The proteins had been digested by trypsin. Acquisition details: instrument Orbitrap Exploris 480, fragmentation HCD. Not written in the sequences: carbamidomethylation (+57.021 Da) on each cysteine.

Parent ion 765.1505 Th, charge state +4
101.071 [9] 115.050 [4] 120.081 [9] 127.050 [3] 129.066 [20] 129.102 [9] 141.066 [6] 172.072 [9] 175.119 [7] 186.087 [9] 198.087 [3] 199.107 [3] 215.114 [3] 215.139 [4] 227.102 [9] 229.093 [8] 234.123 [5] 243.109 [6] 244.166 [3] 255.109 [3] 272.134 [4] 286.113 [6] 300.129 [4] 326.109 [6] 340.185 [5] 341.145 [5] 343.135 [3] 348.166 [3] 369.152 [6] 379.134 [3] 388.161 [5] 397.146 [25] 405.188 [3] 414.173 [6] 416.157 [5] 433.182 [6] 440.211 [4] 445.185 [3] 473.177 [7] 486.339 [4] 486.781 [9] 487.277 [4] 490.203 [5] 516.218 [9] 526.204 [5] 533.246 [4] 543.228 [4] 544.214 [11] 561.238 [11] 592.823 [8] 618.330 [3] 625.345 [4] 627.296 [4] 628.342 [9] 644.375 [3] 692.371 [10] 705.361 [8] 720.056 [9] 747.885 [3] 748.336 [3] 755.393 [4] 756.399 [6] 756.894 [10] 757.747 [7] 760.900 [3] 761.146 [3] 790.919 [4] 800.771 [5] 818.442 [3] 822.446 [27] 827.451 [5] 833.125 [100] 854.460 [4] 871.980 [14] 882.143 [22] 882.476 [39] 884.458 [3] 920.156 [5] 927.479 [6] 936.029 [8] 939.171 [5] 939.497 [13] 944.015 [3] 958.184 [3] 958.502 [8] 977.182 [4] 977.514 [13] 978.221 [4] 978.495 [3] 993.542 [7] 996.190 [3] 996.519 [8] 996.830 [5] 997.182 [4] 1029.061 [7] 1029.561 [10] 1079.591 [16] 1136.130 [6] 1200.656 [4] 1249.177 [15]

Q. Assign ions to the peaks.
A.
175.119,y1+ +R
486.339,y4+ +VIV
486.781,y8++
592.823,y10++ +PD
628.342,y11++ +A
692.371,y12++ +Q
822.446,y14++ +IF
871.980,y15++ +V
936.029,y16++ +K
993.542,y17++ +D
1029.061,y18++ +A
1079.591,y19++ +T
720.056,y19+++
1136.130,y20++ +I
757.747,y20+++
1200.656,y21++ +E
800.771,y21+++
1249.177,y22++ +P
833.125,y22+++
882.143,y23+++ +F
920.156,y24+++ +N
939.171,y25+++ +G
958.184,y26+++ +G
977.182,y27+++ +G
996.190,y28+++ +G
129.066,b2+ +AG
186.087,b3+ +G
243.109,b4+ +G
300.129,b5+ +G
414.173,b6+ +N
561.238,b7+ +F
756.894,y13-H2O++
397.146,b6-NH3+
543.228,b7-H2O+
544.214,b7-NH3+
755.393,b16-H2O++
101.071,a2+
215.114,a4+
272.134,a5+
533.246,a7+
760.900,precursor-NH3++++
115.050,int. GG
172.072,int. GN
199.107,int. PE-CO
215.139,int. IT
227.102,int. PE
229.093,int. GGN
286.113,int. GGGN
340.185,int. PEI
627.296,int. PEITAD
120.081,Imm-F
761.146,precursor-NH3++++ M+1
882.476,y23+++ M+1
977.514,y27+++ M+1
996.519,y28+++ M+1
1029.561,y18++ M+1

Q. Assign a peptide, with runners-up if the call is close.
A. AGGGGNFPEITADKVIFQAPDTNRDVIVR [0.99]

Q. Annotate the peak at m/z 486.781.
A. Peak at m/z 486.781, assigned y8++: the last 8 residues (TNRDVIVR), charge 2+.

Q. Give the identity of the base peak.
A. For m/z 833.125, the assignment is y22+++: the last 22 residues (PEITADKVIFQAPDTNRDVIVR), charge 3+.

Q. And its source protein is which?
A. 2',3'-cyclic-nucleotide 2'-phosphodiesterase (cpdB, Q1MHV6, Rhizobium johnstonii), residues 579 to 607; number of other genes with the same peptide: 11.

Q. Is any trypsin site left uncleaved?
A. Missed cleavage count: 2; located after K14 and R24.